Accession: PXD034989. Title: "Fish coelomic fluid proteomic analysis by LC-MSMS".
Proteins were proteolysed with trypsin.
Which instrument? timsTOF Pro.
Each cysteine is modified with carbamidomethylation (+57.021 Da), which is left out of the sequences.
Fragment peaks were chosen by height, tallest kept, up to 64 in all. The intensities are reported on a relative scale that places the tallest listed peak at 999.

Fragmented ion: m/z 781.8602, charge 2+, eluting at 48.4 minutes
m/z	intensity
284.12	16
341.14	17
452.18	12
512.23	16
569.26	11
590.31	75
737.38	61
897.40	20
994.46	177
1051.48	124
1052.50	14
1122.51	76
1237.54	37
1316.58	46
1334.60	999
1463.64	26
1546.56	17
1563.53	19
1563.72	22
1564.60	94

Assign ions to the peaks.
590.31 is y5, 737.38 is y6 +F, 897.40 is y7 +C, 994.46 is y8 +P, 1051.48 is y9 +G, 1122.51 is y10 +A, 1237.54 is y11 +D, 1334.60 is y12 +P, 1463.64 is y13 +E, 512.23 is b5, 569.26 is b6 +G, 1316.58 is y12-H2O, 284.12 is int. PDA, 341.14 is int. PDAG

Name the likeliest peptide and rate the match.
{"VEPDAGPCFGMVQR": "99%"}

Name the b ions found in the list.
b5 and b6.